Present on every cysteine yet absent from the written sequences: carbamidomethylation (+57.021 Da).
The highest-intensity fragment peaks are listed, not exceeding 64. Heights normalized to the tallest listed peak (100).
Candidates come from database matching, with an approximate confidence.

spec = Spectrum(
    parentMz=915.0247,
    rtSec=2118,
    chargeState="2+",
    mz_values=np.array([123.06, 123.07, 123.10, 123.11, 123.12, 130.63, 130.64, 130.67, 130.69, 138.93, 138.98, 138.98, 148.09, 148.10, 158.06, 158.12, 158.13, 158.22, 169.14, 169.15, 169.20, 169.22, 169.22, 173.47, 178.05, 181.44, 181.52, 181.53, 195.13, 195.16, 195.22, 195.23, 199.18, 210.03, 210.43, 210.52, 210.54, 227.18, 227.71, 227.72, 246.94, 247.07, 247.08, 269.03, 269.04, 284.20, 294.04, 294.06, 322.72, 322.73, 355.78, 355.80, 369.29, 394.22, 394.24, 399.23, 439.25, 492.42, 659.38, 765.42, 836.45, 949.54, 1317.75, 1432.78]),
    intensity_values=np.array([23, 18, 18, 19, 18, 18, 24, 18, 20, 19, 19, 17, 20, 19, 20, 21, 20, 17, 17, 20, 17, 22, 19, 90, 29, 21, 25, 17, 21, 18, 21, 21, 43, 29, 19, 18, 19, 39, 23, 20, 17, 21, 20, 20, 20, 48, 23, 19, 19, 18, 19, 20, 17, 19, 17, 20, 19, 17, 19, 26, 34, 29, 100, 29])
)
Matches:
1) ILGIDPGTLIAGYGVIEK	fairly high
Mods: none; Error: +0.1 ppm; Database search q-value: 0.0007; Organism: Kuenenia stuttgartiensis
Fragment ions:
765.42 y7
836.45 y8
949.54 y9
1317.75 y13
659.38 y13++
1432.78 y14
227.18 b2
284.20 b3
199.18 a2
399.23 int(LGID)

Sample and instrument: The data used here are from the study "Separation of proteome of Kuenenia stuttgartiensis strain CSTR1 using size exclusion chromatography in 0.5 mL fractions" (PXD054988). Organism of origin: Candidatus Kuenenia stuttgartensis. French press lysis, SEC (Superdex 200, 100 mM ammonium bicarbonate), GAPDH internal standard, DTT/IAA, trypsin digestion, C18 desalting, nano-LC-MS/MS on Orbitrap Fusion, 60 min gradient. Sample conditions: run type: fraction series; strain: CSTR1; material: cell extract; extract: size exclusion fraction F4 (0.5 mL); fraction: F4. Cleavage enzyme: trypsin. The peptide ions were fragmented by HCD; the mass spectrometer was Orbitrap Fusion.